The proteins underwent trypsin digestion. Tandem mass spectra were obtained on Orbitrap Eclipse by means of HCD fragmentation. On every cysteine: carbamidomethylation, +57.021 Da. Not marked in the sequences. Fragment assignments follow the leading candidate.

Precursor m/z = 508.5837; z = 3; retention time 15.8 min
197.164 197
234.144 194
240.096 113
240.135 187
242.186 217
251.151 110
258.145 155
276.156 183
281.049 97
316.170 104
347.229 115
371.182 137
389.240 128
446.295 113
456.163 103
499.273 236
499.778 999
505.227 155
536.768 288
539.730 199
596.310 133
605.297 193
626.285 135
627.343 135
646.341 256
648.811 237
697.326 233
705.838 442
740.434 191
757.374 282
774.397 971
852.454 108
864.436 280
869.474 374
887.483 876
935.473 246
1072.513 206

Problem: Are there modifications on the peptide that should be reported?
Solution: None.

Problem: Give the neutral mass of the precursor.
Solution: The m/z less the proton mass (1.00728), all multiplied by 3, is 1522.729 Da.

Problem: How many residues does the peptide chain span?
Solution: 14 residues in total.

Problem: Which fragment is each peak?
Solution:
ion	m/z
y2 +SK	234.144
y3 +L	347.229
y4 +V	446.295
y8	864.436
y9 +A	935.473
y10 +H	1072.513
y10^2	536.768
y11^2 +H	605.297
y12^2 +S	648.811
y13^2 +N	705.838
b10^2	539.730
y13-NH3^2	697.326

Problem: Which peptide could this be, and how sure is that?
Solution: INSHHASSEDVLSK
Confidence: firm
Likely interfering peptide: KLQEQLEK, charge 2, m/z 508.29; its peaks: b2 242.186, y2 276.156, y3 389.240, b5 627.343, y5 646.341, b6 740.434, y6 774.397, b7 869.474, y7 887.483